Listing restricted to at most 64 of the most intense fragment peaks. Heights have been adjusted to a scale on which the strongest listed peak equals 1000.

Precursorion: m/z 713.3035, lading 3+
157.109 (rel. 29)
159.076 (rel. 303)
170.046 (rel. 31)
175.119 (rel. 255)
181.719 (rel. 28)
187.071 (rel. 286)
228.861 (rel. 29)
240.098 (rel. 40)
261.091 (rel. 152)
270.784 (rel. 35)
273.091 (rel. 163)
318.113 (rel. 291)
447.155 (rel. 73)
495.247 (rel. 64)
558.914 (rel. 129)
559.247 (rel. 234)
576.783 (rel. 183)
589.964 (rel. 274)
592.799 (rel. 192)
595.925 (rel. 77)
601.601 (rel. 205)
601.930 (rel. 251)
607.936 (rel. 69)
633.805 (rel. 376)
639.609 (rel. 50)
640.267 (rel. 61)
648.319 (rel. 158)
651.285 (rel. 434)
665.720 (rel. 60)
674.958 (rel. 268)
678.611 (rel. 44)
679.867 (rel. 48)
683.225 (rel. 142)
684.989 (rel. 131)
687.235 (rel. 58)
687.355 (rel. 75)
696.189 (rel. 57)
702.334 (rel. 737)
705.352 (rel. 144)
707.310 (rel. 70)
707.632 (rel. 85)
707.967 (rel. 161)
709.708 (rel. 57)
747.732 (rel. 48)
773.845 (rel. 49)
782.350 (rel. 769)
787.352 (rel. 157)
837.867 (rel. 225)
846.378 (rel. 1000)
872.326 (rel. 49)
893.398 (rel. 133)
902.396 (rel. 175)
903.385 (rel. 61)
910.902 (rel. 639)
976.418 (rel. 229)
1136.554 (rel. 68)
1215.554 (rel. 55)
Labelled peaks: 175.119 (y1); 648.319 (y5); 495.247 (y8++); 576.783 (y9++); 633.805 (y10++); 702.334 (y11++); 782.350 (y12++); 846.378 (y13++); 910.902 (y14++); 976.418 (y15++); 651.285 (y15+++); 674.958 (y16+++); 187.071 (b2); 318.113 (b3); 447.155 (b4); 157.109 (y1-H2O); 837.867 (y13-NH3++); 159.076 (a2); 707.632 (prec-NH3+++); 261.091 (int(ME)); 707.967 (prec-NH3+++ M+1)
Best hit: DAMEQC(+57.02)HNYNARLC(+57.02)AER
Assignment confidence: 0.99
Alternatives: none close
Modifications: carbamidomethylation on C6 and carbamidomethylation on C14
Molecular formula: C84H132N30O30S3
Organism: Homo sapiens
Precursor neutral mass: 2136.889 Da

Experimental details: Taxon: Homo sapiens. Experimental condition: strain: U2OS; treatment: untreated; time: 0 h; extract: His10-SUMO-2 conjugate purification (denaturing). Proteolysis: trypsin. Fragmentation technique: HCD.